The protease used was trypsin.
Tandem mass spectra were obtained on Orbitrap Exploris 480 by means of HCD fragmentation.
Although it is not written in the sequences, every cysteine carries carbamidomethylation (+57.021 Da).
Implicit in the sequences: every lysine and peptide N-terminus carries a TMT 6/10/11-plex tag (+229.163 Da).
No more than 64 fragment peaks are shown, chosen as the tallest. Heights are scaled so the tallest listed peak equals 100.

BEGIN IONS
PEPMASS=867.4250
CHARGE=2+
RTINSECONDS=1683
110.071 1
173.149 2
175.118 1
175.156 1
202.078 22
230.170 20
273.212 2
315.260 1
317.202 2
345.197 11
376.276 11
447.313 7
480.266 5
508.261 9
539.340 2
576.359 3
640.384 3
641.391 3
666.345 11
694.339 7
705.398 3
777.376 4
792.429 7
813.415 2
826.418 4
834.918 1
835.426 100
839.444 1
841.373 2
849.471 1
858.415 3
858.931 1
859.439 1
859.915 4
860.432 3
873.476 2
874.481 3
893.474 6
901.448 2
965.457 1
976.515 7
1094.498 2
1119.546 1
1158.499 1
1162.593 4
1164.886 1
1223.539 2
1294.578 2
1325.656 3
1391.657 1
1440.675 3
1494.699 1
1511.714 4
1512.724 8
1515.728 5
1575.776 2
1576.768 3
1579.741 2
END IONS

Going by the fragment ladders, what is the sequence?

The neutral mass calculated from the precursor m/z 867.4250 and charge 2+ is 1732.835 Da.

y series, read from the C-terminus, starting from water plus a proton (19.018):
y1 376.276: +357.258 = K(+229.16)
y2 447.313: +71.037 = A
y3 576.359: +129.046 = E
y4 705.398: +129.039 = E
y5 792.429: +87.031 = S
y6 893.474: +101.045 = T
MH+ - last y ion: 840.37 = an open gap

Start at 1.007 (a proton) and follow the b series from the N-terminus:
b1 345.197: +344.190 = D with the terminal +229.16
b2 508.261: +163.064 = Y
b3 694.339: +186.078 = W
b4 841.373: +147.034 = M(+15.99)
b 1158.499: +317.126 = tentatively M + W, order unknown
MH+ minus water minus the last b ion: 557.33 = an open gap

The spectrum is assigned to DYWM[Oxidation]TSEEAK, calculated mass 1732.838 Da.

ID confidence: confident, 99%
What each peak is: y1 (376.276) | y2 (447.313) | y3 (576.359) | y4 (705.398) | y5 (792.429) | y6 (893.474) | b1 (345.197) | b2 (508.261) | b3 (694.339) | b4 (841.373) | b7 (1158.499) | y7-CH4SO (976.515) | y8-CH4SO (1162.593) | y9-CH4SO (1325.656) | b4-CH4SO (777.376) | b6-CH4SO (965.457) | b7-CH4SO (1094.498) | b8-CH4SO (1223.539) | b9-CH4SO (1294.578) | a1 (317.202) | a2 (480.266) | a3 (666.345) | p-CH4SO^2 (835.426) | p-H2O^2 (858.415) | cleaved tag (230.170)